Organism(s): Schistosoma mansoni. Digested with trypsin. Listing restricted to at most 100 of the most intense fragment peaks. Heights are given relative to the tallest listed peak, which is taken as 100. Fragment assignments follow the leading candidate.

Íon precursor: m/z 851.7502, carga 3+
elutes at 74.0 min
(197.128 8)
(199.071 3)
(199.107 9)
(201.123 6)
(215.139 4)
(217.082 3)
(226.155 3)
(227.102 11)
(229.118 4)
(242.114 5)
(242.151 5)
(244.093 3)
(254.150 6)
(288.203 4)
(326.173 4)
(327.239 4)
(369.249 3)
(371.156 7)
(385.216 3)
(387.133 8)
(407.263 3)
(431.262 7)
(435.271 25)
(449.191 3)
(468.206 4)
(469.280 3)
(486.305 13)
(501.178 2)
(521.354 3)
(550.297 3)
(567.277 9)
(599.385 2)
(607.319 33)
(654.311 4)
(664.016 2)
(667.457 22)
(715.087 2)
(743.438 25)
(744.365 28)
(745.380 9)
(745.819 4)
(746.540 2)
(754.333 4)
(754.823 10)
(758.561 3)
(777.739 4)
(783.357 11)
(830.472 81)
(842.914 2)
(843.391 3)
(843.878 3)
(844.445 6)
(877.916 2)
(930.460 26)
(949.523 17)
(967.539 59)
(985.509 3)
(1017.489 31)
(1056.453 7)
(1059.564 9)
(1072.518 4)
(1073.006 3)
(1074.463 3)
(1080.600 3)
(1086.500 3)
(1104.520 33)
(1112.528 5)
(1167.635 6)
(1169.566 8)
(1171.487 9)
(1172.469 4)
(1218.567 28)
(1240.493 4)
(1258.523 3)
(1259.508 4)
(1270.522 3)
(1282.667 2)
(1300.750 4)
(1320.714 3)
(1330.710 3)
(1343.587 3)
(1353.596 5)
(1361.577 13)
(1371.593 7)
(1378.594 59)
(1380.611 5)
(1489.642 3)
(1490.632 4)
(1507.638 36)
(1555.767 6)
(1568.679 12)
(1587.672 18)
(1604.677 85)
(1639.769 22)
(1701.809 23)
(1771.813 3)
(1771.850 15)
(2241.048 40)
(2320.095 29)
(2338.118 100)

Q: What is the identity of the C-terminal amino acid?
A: R (arginine).

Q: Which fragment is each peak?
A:
b2-NH3	199.11
int PGS	242.11
int PGSE	371.16
int PPGSE	468.21
y4-NH3	469.28
y4	486.31
int PPGSEV	567.28
y5	599.39
y7	743.44
y8	830.47
y16(2+)	842.91
y17-NH3(2+)	877.92
y9-H2O	949.52
y9	967.54
y21(2+)	1072.52
y10	1080.60
y22-NH3(2+)	1112.53
y11	1167.64
y23(2+)	1169.57
y12	1282.67
y15	1555.77
b16-H2O	1568.68
y17	1771.85
y22	2241.05
y23-H2O	2320.10
y23	2338.12

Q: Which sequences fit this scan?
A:
1. SKPPGSEVSEGTDDSLHSGSLPLTR [confident, 99%]

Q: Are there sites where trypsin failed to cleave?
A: No, none.